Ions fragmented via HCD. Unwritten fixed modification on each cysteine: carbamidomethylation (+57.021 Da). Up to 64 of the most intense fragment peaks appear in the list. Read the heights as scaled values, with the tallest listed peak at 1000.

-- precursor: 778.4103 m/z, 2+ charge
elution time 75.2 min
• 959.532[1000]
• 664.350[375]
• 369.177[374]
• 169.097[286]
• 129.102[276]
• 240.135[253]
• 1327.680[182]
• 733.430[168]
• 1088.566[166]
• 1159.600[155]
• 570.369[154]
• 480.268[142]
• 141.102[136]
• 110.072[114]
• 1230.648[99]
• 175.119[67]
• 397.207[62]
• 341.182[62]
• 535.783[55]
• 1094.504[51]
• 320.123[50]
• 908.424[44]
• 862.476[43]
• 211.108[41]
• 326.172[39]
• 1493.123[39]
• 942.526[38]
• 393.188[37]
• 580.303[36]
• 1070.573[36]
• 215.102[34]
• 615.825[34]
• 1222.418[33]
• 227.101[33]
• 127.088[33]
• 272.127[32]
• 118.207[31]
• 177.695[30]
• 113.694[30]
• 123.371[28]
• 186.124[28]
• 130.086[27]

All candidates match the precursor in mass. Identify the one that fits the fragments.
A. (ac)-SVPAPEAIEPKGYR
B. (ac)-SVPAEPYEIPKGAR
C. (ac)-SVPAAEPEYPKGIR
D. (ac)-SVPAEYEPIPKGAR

Candidate C. b and y ions that find a matching peak: 10 for A, 9 for B, 15 for C and 9 for D.

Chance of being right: 99%
Ion assignments: {"175.119": "y(1)", "570.369": "y(5)", "733.430": "y(6)", "862.476": "y(7)", "959.532": "y(8)", "480.268": "y(8)²⁺", "1088.566": "y(9)", "1159.600": "y(10)", "580.303": "y(10)²⁺", "1230.648": "y(11)", "615.825": "y(11)²⁺", "1327.680": "y(12)", "664.350": "y(12)²⁺", "326.172": "b(3)", "397.207": "b(4)", "1070.573": "y(9)-H2O", "535.783": "y(9)-H2O²⁺", "211.108": "b(2)-H2O", "141.102": "internal PA-CO", "169.097": "internal PA", "186.124": "internal KG", "227.101": "internal EP", "240.135": "internal PAA", "369.177": "internal PAAE"}